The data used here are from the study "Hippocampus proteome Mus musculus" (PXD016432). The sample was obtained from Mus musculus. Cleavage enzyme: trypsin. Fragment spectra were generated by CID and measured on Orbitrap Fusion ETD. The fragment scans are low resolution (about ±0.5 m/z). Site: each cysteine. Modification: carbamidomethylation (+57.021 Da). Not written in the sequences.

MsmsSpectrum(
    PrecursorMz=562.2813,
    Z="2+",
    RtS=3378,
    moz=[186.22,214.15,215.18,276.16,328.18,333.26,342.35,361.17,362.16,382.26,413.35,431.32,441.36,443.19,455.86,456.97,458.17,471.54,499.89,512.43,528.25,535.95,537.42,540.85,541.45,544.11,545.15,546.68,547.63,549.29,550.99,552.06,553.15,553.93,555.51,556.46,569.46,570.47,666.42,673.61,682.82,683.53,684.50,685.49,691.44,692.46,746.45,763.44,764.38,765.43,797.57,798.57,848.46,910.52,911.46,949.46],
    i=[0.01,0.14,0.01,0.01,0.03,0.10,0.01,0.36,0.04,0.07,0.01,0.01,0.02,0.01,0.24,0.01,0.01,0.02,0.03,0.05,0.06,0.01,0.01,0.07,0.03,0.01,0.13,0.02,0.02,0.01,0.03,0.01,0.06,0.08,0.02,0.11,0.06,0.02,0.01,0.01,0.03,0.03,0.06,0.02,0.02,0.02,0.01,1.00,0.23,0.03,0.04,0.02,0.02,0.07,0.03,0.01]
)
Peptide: [Carbamyl]-GLFPENFTR (prob. 85%); or anything else (prob. 15%)
Modified residues: carbamylation on the N-terminus; Chemical formula: C51H74N14O15; Bond coverage: 3 of 8; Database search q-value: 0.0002
Fragment ions:
mz,ion
214.15,b2
333.26,a3
361.17,b3
362.16,b3 M+1
382.26,y6++
455.86,y7++
512.43,y8++
569.46,b5-H2O
570.47,b5-H2O M+1
683.53,b6-H2O
684.50,b6-NH3
685.49,b6-NH3 M+1
763.44,y6
764.38,y6 M+1
910.52,y7
911.46,y7 M+1